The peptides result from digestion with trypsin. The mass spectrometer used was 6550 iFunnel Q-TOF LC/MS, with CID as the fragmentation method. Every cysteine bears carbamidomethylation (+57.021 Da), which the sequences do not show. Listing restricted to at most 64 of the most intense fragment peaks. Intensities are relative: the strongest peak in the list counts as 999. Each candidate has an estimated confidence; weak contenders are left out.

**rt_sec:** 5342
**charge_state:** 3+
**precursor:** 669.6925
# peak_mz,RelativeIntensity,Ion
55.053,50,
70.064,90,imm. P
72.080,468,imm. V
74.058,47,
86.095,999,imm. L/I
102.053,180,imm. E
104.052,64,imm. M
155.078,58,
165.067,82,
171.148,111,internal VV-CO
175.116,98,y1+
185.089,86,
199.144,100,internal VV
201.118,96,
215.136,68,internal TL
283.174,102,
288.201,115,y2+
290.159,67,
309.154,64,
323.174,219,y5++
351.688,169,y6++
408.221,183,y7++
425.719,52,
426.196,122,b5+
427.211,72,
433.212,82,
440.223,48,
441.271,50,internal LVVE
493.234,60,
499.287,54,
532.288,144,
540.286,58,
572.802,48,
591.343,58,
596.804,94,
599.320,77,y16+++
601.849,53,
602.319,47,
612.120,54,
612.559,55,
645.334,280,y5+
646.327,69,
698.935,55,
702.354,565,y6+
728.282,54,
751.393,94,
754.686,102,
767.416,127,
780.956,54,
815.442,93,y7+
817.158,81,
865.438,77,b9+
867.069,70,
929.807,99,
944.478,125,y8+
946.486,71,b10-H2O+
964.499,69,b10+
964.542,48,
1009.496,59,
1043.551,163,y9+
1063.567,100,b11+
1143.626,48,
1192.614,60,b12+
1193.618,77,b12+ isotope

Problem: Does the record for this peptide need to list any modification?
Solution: No modification to report.

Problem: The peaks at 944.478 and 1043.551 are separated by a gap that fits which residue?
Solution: The residue mass of valine (V) is 99.068, which matches the gap of 99.073.

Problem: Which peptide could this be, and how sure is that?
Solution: GGPVDPQTLVVELGPMEIR 0.99